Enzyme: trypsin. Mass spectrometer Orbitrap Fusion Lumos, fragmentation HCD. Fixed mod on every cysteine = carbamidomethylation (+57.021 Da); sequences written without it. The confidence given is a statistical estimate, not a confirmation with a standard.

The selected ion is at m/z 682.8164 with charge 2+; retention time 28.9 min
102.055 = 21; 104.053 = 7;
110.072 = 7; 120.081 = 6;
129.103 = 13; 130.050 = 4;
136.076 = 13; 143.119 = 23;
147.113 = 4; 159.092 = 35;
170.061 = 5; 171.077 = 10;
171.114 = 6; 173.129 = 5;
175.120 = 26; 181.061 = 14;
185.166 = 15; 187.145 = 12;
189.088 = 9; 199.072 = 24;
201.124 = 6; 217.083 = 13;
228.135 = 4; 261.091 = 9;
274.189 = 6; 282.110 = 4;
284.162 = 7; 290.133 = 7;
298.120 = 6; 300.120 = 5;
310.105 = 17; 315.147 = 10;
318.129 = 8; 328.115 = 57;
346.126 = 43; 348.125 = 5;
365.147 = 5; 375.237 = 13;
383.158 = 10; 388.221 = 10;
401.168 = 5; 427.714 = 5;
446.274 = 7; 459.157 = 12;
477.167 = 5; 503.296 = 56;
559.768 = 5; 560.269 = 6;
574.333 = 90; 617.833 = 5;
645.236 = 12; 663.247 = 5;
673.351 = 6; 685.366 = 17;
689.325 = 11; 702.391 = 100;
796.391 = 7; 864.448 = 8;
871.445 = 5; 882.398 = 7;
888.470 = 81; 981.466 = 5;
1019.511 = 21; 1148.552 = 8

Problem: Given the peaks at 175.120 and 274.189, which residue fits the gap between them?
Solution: The gap is 99.069, which matches valine (V), residue mass 99.068.

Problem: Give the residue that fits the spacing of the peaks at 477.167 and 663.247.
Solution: The separation is 186.080, consistent with tryptophan (W) at residue mass 186.079.

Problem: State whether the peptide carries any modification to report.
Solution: Negative.

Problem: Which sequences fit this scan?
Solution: ESEMWQAGATVR (99%)

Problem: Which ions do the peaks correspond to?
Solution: 175.120 (y1+) | 274.189 (y2+) | 375.237 (y3+) | 446.274 (y4+) | 503.296 (y5+) | 574.333 (y6+) | 702.391 (y7+) | 888.470 (y8+) | 1019.511 (y9+) | 1148.552 (y10+) | 217.083 (b2+) | 346.126 (b3+) | 477.167 (b4+) | 663.247 (b5+) | 685.366 (y7-NH3+) | 871.445 (y8-NH3+) | 199.072 (b2-H2O+) | 328.115 (b3-H2O+) | 459.157 (b4-H2O+) | 645.236 (b5-H2O+) | 102.055 (a1+) | 189.088 (a2+) | 318.129 (a3+) | 173.129 (int TV-CO) | 201.124 (int TV) | 261.091 (int EM) | 315.147 (int WQ) | 348.125 (int SEM) | 104.053 (imm. M) | 159.092 (imm. W)

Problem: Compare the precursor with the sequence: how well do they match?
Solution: -0.6 ppm, based on a calculated m/z of 682.8168.

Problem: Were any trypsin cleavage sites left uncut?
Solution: There are none.

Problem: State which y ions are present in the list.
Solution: y1, y2, y3, y4, y5, y6, y7, y8, y9 and y10.

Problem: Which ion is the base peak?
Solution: Assignment for m/z 702.391: y7+, i.e. the last 7 residues (QAGATVR), charge 1+.